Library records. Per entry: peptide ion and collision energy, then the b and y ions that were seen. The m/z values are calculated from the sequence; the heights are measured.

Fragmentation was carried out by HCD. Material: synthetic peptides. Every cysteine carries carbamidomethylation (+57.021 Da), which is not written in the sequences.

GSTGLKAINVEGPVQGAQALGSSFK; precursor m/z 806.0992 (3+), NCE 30
<pre>
147.113  97 [y(1)]
294.181  77 [y(2)]
303.130  21 [b(4)]
355.198  44 [y(7) 2+]
381.213  88 [y(3)]
416.214  64 [b(5)]
421.740  27 [b(9) 2+]
468.245  115 [y(4)]
471.274  55 [b(10) 2+]
525.267  452 [y(5)]
535.796  27 [b(11) 2+]
544.309  59 [b(6)]
547.285  81 [y(11) 2+]
564.306  94 [b(12) 2+]
612.833  47 [b(13) 2+]
615.346  115 [b(7)]
638.351  273 [y(6)]
645.346  228 [y(13) 2+]
673.857  115 [y(14) 2+]
709.388  324 [y(7)]
726.396  27 [b(15) 2+]
728.430  201 [b(8)]
754.907  90 [b(16) 2+]
837.446  215 [y(8)]
842.473  323 [b(9)]
908.484  196 [y(9)]
941.541  185 [b(10)]
965.505  999 [y(10)]
1070.584  280 [b(11)]
1093.564  390 [y(11)]
1127.605  380 [b(12)]
1192.632  86 [y(12)]
1289.685  92 [y(13)]
1323.727  76 [b(14)]
1346.706  142 [y(14)]
</pre>

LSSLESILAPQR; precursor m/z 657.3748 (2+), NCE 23
<pre>
175.119  50 [y(1)]
201.123  133 [b(2)]
288.155  64 [b(3)]
303.178  14 [y(2)]
400.230  889 [y(3)]
401.239  193 [b(4)]
457.259  21 [y(8) 2+]
471.267  999 [y(4)]
513.801  20 [y(9) 2+]
530.282  200 [b(5)]
557.317  50 [y(10) 2+]
584.352  762 [y(5)]
617.314  81 [b(6)]
697.436  195 [y(6)]
730.398  190 [b(7)]
784.468  501 [y(7)]
843.482  168 [b(8)]
913.510  341 [y(8)]
914.519  257 [b(9)]
1026.594  57 [y(9)]
1113.626  105 [y(10)]
1200.658  46 [y(11)]
</pre>

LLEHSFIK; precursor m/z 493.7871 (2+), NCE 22
<pre>
147.113  135 [y(1)]
227.175  182 [b(2)]
260.197  30 [y(2)]
356.218  31 [b(3)]
380.703  118 [y(6) 2+]
437.245  188 [y(7) 2+]
493.277  999 [b(4)]
580.309  11 [b(5)]
631.356  122 [y(5)]
727.377  51 [b(6)]
760.399  396 [y(6)]
840.461  129 [b(7)]
873.483  73 [y(7)]
</pre>

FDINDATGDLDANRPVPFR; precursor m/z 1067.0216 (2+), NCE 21
<pre>
175.119  37 [y(1)]
419.240  48 [y(3)]
592.830  173 [y(10) 2+]
615.361  62 [y(5)]
729.378  29 [y(13) 2+]
764.897  635 [y(14) 2+]
777.341  30 [b(7)]
935.974  999 [y(17) 2+]
949.390  176 [b(9)]
956.542  309 [y(8)]
1177.501  223 [b(11)]
1184.653  185 [y(10)]
</pre>

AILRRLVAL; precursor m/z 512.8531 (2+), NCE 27
<pre>
132.102  466 [y(1)]
185.128  349 [b(2)]
203.139  999 [y(2)]
302.207  83 [y(3)]
305.711  294 [b(5) 2+]
362.253  168 [b(6) 2+]
364.250  64 [y(6) 2+]
411.787  352 [b(7) 2+]
420.793  223 [y(7) 2+]
447.306  735 [b(8) 2+]
454.314  133 [b(4)]
571.393  185 [y(5)]
</pre>

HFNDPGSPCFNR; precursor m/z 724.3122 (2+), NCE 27
<pre>
175.119  37 [y(1)]
285.135  477 [b(2)]
399.178  52 [b(3)]
467.714  31 [y(8) 2+]
514.204  613 [b(4)]
655.783  29 [y(11) 2+]
693.314  162 [y(5)]
755.311  55 [b(7)]
780.346  30 [y(6)]
837.367  31 [y(7)]
934.420  999 [y(8)]
1049.447  80 [y(9)]
1163.490  392 [y(10)]
1310.558  177 [y(11)]
</pre>

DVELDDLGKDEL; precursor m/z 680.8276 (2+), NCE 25
<pre>
132.102  937 [y(1)]
215.103  843 [b(2)]
344.145  999 [b(3)]
457.229  465 [b(4)]
509.259  405 [y(9) 2+]
561.288  586 [y(5)]
674.372  575 [y(6)]
904.426  916 [y(8)]
1017.510  959 [y(9)]
1146.552  841 [y(10)]
</pre>

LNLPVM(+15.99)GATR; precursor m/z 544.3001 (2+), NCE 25
<pre>
175.119  13 [y(1)]
228.134  999 [b(2)]
276.167  15 [y(2)]
325.668  4 [y(6) 2+]
341.218  286 [b(3)]
347.204  5 [y(3)]
374.195  458 [y(7) 2+]
404.225  57 [y(4)]
430.737  444 [y(8) 2+]
438.271  6 [b(4)]
487.758  33 [y(9) 2+]
537.340  6 [b(5)]
551.261  54 [y(5)]
650.329  64 [y(6)]
684.375  26 [b(6)]
741.396  1 [b(7)]
747.382  962 [y(7)]
812.433  3 [b(8)]
860.466  145 [y(8)]
913.481  2 [b(9)]
974.509  20 [y(9)]
</pre>

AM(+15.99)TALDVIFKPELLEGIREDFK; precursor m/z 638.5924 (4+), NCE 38
<pre>
147.113  358 [y(1)]
219.080  415 [b(2)]
294.181  999 [y(2)]
320.127  143 [b(3)]
409.208  69 [y(3)]
432.732  76 [y(7) 2+]
525.291  62 [y(13) 3+]
538.251  46 [y(4)]
610.338  130 [y(10) 2+]
674.859  54 [y(11) 2+]
683.374  107 [y(17) 3+]
694.352  75 [y(5)]
721.068  61 [y(18) 3+]
723.385  839 [y(12) 2+]
723.389  839 [b(13) 2+]
787.433  305 [y(13) 2+]
807.436  65 [y(6)]
860.967  239 [y(14) 2+]
864.457  249 [y(7)]
917.509  210 [y(15) 2+]
967.043  101 [y(16) 2+]
978.496  46 [b(9)]
993.500  256 [y(8)]
1024.557  143 [y(17) 2+]
1106.584  189 [y(9)]
1106.591  189 [b(10)]
1219.668  107 [y(10)]
1348.711  72 [y(11)]
1445.763  641 [y(12)]
1445.771  641 [b(13)]
</pre>